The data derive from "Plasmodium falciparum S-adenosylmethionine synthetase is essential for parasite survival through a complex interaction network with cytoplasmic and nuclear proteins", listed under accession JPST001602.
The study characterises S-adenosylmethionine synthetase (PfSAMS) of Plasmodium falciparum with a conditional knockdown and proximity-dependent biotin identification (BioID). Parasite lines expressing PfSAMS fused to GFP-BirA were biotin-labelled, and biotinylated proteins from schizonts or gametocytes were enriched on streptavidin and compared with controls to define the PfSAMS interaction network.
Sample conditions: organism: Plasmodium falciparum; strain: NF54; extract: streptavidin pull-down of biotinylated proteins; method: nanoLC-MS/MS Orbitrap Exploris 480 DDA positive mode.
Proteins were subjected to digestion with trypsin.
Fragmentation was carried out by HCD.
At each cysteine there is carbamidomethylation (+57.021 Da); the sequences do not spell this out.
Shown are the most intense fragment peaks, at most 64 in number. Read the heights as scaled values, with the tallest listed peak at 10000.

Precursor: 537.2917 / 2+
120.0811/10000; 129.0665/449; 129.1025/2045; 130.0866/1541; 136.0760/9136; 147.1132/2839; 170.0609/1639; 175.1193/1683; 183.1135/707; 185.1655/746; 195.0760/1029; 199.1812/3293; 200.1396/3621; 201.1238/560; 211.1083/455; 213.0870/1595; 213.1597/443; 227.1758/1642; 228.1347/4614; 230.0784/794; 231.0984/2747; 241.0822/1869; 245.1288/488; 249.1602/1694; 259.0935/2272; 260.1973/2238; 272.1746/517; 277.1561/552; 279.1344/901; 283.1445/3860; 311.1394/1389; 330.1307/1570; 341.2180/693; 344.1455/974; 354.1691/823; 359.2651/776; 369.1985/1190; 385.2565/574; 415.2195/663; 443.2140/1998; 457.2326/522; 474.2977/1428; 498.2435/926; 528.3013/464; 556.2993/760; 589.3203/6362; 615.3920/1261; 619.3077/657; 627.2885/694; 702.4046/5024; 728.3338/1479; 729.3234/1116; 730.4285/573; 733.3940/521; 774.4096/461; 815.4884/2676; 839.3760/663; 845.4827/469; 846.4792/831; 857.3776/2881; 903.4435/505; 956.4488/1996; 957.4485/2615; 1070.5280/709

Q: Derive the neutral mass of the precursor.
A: Using (m/z − 1.00728) × 2, the mass is 1072.569 Da.

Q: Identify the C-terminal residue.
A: K = lysine.

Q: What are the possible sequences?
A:
1) EELIDDVIK (prob. 99%)

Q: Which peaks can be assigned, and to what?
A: 129.10 is y1-H2O, 130.09 is y1-NH3, 147.11 is y1, 231.10 is a2, 241.08 is b2-H2O, 259.09 is b2, 260.20 is y2, 330.13 is internal DDV, 344.15 is internal IDD, 354.17 is b3-H2O, 359.27 is y3, 443.21 is internal IDDV, 457.23 is internal LIDD, 474.30 is y4, 589.32 is y5, 702.40 is y6, 815.49 is y7